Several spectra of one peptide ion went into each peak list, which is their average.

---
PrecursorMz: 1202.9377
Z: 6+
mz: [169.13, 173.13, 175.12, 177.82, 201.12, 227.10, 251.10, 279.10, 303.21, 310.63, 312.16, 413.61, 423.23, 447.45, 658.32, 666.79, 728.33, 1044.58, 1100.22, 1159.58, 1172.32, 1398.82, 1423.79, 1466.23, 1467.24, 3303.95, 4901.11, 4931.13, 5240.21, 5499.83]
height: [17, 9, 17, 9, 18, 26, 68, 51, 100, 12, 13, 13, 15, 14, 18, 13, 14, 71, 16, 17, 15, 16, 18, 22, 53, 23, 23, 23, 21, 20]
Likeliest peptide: DYFPEPVTVSWNSGALTSGVHTFPAVLQ[Deamidated]SSGLYSLSSVVTVPSSSLGTQTYIC[Carbamidomethyl]NVNHKPSNTKVDKR
How sure: very low, 25%
Runners-up: DYFPEPVTVSWN[Deamidated]SGALTSGVHTFPAVLQSSGLYSLSSVVTVPSSSLGTQTYIC[Carbamidomethyl]NVNHKPSNTKVDKR, very low, 25%
Localization is not certain.
Peak identities, assuming the first:
173.13 int. VT-CO
175.12 y1
201.12 int. VT
227.10 int. PE
251.10 a2
279.10 b2
303.21 y2
423.23 int. PEPV
1044.58 y9
1423.79 y12
1466.23 y26^2

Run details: Fragmented using HCD.